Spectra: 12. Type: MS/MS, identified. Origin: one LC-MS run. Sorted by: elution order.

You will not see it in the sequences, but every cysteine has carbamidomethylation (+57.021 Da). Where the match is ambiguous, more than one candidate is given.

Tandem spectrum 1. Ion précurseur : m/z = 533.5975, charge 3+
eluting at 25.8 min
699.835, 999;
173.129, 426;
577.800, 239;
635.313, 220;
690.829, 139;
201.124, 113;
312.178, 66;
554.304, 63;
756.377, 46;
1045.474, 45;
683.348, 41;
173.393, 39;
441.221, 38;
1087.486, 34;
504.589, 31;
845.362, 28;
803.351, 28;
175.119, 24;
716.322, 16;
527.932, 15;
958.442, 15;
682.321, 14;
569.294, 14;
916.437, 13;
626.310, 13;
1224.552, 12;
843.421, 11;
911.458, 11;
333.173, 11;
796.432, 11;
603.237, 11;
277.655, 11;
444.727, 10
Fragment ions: 173.129 is a(2); 175.119 is y(1); 201.124 is b(2); 277.655 is y(4)++; 312.178 is y(2); 333.173 is y(5)-H2O++; 441.221 is y(3); 504.589 is y(12)+++; 554.304 is y(4); 577.800 is y(9)++; 626.310 is y(10)-H2O++; 635.313 is y(10)++; 683.348 is y(5); 690.829 is y(11)-H2O++; 699.835 is y(11)++; 756.377 is y(12)++; 796.432 is y(6); 803.351 is b(7); 911.458 is y(7); 916.437 is b(8); 1045.474 is b(9)
Candidate: SLEDSRDIEIEHR (confidence 99%)
Cleavages seen: 11 of 12
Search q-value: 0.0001
Organism: Ferrimicrobium acidiphilum

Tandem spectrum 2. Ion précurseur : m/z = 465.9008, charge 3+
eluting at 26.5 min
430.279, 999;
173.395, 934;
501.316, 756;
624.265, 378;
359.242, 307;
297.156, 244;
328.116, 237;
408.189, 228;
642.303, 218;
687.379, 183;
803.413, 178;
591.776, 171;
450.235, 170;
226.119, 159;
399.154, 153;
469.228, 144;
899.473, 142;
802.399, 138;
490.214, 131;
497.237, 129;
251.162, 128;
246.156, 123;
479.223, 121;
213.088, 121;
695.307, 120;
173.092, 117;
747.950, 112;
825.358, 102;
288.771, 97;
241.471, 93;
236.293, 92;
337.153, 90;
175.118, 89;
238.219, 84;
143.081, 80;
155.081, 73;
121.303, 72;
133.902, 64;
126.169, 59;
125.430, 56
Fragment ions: 143.081 is internal AA; 155.081 is internal PG; 173.092 is a(2); 175.118 is y(1); 213.088 is internal PD; 226.119 is internal APG; 246.156 is y(2); 251.162 is y(5)++; 297.156 is internal APGA; 328.116 is internal PDD; 337.153 is b(4)-H2O; 359.242 is y(3); 399.154 is internal APDD; 408.189 is b(5)-H2O; 430.279 is y(4); 450.235 is y(9)++; 479.223 is b(6)-H2O; 497.237 is b(6); 501.316 is y(5); 687.379 is y(7); 802.399 is y(8); 899.473 is y(9)
Candidate: EAPGAAPDDAAAIAR (confidence 99%)
Cleavages seen: 8 of 14
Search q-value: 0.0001
Organism: Ferrimicrobium acidiphilum

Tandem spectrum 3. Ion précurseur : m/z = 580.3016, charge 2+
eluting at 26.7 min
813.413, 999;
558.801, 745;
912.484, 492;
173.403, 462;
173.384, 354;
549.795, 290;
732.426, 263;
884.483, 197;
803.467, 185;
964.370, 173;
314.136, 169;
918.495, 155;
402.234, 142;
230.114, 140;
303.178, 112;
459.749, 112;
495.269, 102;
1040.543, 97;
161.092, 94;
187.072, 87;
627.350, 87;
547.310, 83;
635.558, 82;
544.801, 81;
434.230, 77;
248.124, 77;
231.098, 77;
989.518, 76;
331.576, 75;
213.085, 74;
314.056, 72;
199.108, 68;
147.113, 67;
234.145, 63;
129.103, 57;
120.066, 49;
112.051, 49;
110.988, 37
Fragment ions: 120.066 is y(1); 230.114 is y(2)-H2O; 231.098 is y(2)-NH3; 248.124 is y(2); 627.350 is b(5); 813.413 is b(7); 884.483 is a(8); 912.484 is b(8); 1040.543 is b(9)
Candidate: VRLEEGEVQT (confidence 90%)
Cleavages seen: 4 of 9
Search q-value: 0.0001
Organism: Ferrimicrobium acidiphilum

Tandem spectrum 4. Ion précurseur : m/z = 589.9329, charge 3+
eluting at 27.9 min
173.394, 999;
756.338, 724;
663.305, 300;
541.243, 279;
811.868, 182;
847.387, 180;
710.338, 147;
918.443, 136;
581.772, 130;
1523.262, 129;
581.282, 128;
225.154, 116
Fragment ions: 581.772 is y(10)++; 663.305 is y(11)++; 710.338 is y(6); 756.338 is y(13)++; 847.387 is y(7)
Candidate: GAQGEYESVHSFEEAK (confidence 90%)
Cleavages seen: 5 of 15
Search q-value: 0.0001
Organism: Ferrimicrobium acidiphilum

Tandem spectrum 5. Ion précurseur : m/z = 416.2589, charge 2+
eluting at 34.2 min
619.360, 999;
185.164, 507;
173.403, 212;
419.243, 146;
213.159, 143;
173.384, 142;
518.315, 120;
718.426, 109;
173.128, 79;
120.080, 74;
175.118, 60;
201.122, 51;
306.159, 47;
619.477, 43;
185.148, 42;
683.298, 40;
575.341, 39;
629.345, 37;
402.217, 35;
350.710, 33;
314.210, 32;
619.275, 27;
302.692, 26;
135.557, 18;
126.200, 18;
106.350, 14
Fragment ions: 173.128 is internal VT-CO; 175.118 is y(1); 185.164 is a(2); 201.122 is internal VT; 213.159 is b(2); 306.159 is y(2); 314.210 is b(3); 350.710 is y(6)-H2O++; 402.217 is y(3)-NH3; 419.243 is y(3); 518.315 is y(4); 619.360 is y(5); 718.426 is y(6)
Candidate: LVTVLMR (confidence 99%)
Cleavages seen: 6 of 6
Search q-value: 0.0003
Organism: Ferrimicrobium acidiphilum

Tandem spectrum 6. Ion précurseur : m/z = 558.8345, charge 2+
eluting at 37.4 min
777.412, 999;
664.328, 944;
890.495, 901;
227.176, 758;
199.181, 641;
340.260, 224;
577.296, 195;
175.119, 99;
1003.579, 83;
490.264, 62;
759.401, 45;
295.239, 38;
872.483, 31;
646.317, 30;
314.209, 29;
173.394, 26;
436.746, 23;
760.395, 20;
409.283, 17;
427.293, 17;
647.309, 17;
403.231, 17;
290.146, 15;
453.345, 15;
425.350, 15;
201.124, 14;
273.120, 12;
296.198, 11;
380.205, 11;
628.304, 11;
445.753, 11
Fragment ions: 175.119 is y(1); 199.181 is a(2); 201.124 is internal LS; 227.176 is b(2); 273.120 is y(2)-NH3; 290.146 is y(2); 296.198 is internal ILS-H2O; 314.209 is internal ILS; 340.260 is b(3); 380.205 is y(7)-H2O++; 403.231 is y(3); 425.350 is a(4); 427.293 is internal LILS; 436.746 is y(8)-H2O++; 445.753 is y(8)++; 453.345 is b(4); 490.264 is y(4); 577.296 is y(5); 646.317 is y(6)-H2O; 664.328 is y(6); 759.401 is y(7)-H2O; 777.412 is y(7); 872.483 is y(8)-H2O; 890.495 is y(8); 1003.579 is y(9)
Candidate: LLILSSSIDR (confidence 99%)
Cleavages seen: 9 of 9
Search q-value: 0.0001
Organism: Ferrimicrobium acidiphilum

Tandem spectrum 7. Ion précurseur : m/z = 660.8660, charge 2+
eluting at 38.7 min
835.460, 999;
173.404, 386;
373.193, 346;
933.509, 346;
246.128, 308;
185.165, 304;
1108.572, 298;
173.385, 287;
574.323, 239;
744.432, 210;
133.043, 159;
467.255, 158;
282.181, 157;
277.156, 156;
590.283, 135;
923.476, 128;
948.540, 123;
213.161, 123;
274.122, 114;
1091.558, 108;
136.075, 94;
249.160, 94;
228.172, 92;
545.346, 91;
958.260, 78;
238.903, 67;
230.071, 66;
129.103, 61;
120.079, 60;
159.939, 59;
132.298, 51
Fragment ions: 129.103 is y(1)-H2O; 133.043 is immonium C(cam); 136.075 is immonium Y; 185.165 is a(2); 213.161 is b(2); 228.172 is y(2)-H2O; 246.128 is internal CI-CO; 274.122 is internal CI; 373.193 is b(3); 590.283 is internal PYSIE; 835.460 is y(7); 948.540 is y(8); 1091.558 is y(9)-NH3; 1108.572 is y(9)
Candidate: LVCIPYSIEVK (confidence 90%)
Cleavages seen: 3 of 10
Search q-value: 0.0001
Organism: Ferrimicrobium acidiphilum

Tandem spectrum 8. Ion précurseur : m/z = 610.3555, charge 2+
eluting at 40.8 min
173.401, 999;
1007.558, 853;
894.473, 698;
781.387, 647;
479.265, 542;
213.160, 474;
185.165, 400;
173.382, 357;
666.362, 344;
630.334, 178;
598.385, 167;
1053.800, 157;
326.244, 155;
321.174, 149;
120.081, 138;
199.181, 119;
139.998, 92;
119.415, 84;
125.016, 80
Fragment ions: 185.165 is a(2); 213.160 is b(2); 326.244 is b(3); 666.362 is y(6); 781.387 is y(7); 894.473 is y(8); 1007.558 is y(9)
Candidate: VILLDYGITGR (confidence 90%)
Cleavages seen: 4 of 10
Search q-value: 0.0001
Organism: Ferrimicrobium acidiphilum

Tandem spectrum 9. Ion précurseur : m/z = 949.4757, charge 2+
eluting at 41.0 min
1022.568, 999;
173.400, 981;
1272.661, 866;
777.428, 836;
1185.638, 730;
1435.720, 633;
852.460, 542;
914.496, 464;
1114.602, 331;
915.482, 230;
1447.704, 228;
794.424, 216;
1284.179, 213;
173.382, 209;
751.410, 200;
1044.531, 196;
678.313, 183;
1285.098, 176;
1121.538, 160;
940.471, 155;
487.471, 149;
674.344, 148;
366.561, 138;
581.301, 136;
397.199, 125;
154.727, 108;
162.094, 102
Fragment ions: 777.428 is y(7); 914.496 is y(8); 940.471 is parent-H2O++; 1114.602 is y(10); 1121.538 is b(10); 1185.638 is y(11)
Candidate: YSSIDFASLHPTSGFLR (confidence 90%)
Cleavages seen: 4 of 16
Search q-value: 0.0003
Organism: Ferrimicrobium acidiphilum

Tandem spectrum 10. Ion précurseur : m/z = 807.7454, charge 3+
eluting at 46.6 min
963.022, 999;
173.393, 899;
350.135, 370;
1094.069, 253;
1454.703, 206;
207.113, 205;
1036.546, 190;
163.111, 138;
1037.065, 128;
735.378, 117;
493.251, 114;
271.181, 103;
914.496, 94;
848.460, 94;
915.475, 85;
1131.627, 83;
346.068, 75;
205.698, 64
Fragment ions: 207.113 is a(2); 350.135 is b(3); 493.251 is y(5); 735.378 is y(7); 848.460 is y(8); 914.496 is y(19)++; 963.022 is y(20)++; 1036.546 is y(21)++; 1094.069 is y(22)++
Candidate: AYDFPSASAVGHSVALIELGGGFR (confidence 90%)
Cleavages seen: 7 of 23
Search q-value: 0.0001
Organism: Ferrimicrobium acidiphilum

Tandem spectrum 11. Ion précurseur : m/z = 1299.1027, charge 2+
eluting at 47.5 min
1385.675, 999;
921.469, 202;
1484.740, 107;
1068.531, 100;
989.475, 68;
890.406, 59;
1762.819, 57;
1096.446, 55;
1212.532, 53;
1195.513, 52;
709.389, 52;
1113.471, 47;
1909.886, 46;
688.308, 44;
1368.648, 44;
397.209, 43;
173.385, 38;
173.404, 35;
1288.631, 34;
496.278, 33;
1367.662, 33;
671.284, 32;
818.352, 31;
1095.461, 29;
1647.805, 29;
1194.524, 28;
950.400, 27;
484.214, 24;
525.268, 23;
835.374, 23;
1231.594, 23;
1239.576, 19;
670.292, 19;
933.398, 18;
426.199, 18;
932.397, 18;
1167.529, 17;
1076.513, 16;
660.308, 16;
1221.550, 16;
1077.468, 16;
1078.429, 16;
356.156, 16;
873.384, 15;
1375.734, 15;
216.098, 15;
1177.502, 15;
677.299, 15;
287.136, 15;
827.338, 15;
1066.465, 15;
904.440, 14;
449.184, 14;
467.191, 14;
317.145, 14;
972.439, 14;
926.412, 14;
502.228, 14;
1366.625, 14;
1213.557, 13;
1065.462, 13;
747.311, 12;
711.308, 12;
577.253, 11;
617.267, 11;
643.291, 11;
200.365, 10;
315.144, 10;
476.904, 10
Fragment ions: 216.098 is internal NT; 287.136 is b(3); 315.144 is internal QW; 317.145 is internal TSQ; 356.156 is b(4)-H2O; 397.209 is y(3); 426.199 is internal PDNV; 449.184 is internal WFD; 484.214 is b(5)-H2O; 496.278 is y(4); 502.228 is b(5); 525.268 is internal PDNVV; 660.308 is a(6); 670.292 is b(6)-H2O; 671.284 is b(6)-NH3; 688.308 is b(6); 709.389 is y(6); 818.352 is b(7)-NH3; 835.374 is b(7); 904.440 is y(8)-NH3; 921.469 is y(8); 932.397 is b(8)-H2O; 933.398 is b(8)-H2O M+1; 950.400 is b(8); 1068.531 is y(9); 1095.461 is b(9)-H2O; 1096.446 is b(9)-NH3; 1113.471 is b(9); 1194.524 is b(10)-H2O; 1195.513 is b(10)-NH3; 1212.532 is b(10); 1231.594 is y(10); 1288.631 is y(11); 1366.625 is b(12); 1367.662 is y(12)-H2O; 1368.648 is y(12)-NH3; 1385.675 is y(12); 1484.740 is y(13); 1647.805 is y(14); 1762.819 is y(15); 1909.886 is y(16)
Candidate: ANTSQWFDYVPGYFPDNVVSYK (confidence 99%)
Cleavages seen: 14 of 21
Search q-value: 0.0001
Organism: Ferrimicrobium acidiphilum

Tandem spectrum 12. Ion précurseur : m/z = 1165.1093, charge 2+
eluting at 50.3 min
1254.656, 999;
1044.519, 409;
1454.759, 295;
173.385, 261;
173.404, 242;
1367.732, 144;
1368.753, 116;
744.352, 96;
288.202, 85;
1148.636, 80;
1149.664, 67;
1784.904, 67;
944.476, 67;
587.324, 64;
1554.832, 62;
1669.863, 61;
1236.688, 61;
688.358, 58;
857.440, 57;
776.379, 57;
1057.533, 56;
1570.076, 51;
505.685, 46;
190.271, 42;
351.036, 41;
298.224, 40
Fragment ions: 288.202 is y(2); 587.324 is y(5); 688.358 is y(6); 776.379 is b(7); 857.440 is b(8)-H2O; 944.476 is b(9)-H2O; 1044.519 is y(9); 1254.656 is y(11); 1367.732 is y(12); 1454.759 is y(13)
Candidate: LTIAFDDVSLPLPQMTSPDIR (confidence 90%)
Cleavages seen: 8 of 20
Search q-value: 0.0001
Organism: Ferrimicrobium acidiphilum

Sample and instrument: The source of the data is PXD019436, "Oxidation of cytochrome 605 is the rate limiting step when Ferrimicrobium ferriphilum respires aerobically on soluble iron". The analysed material came from Ferrimicrobium acidiphilum DSM 19497. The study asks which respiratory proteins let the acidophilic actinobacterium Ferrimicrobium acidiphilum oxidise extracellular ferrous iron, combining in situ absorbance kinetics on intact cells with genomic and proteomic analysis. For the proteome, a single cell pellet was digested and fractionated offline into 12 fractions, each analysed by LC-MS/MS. Sample conditions: run type: fraction series; strain: DSM 19497; material: cells; fraction: basic reverse phase fraction 02. Enzyme used for proteolysis: trypsin. Mass spectrometer Orbitrap Fusion, fragmentation HCD.